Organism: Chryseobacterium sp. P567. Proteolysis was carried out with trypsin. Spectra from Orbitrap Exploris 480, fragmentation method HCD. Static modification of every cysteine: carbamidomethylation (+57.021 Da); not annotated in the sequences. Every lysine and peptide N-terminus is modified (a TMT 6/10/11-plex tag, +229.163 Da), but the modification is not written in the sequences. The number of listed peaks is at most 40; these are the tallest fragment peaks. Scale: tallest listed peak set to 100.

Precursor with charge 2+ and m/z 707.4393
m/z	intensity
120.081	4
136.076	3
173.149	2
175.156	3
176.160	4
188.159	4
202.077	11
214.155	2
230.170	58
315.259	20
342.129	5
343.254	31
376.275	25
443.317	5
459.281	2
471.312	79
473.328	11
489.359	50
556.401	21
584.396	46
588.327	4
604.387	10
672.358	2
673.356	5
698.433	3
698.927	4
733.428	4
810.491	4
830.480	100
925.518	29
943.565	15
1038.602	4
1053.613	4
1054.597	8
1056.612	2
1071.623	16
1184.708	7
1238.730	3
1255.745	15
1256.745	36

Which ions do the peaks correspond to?
376.275 [y1 +K]; 489.359 [y2 +I]; 604.387 [y3 +D]; 733.428 [y4 +E]; 830.480 [y5 +P]; 943.565 [y6 +I]; 1071.623 [y7 +Q]; 343.254 [b1 +I]; 471.312 [b2 +Q]; 584.396 [b3 +I]; 810.491 [b5 +PE]; 925.518 [b6 +D]; 1038.602 [b7 +I]; 1053.613 [y7-H2O]; 1054.597 [y7-NH3]; 315.259 [a1]; 443.317 [a2]; 556.401 [a3]; 698.433 [precursor-H2O++]; 698.927 [precursor-NH3++]; 342.129 [int. PED]; 230.170 [whole tag]

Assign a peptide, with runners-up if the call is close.
IQIPEDIK
Confidence in the match: 0.99
Runners-up: n/a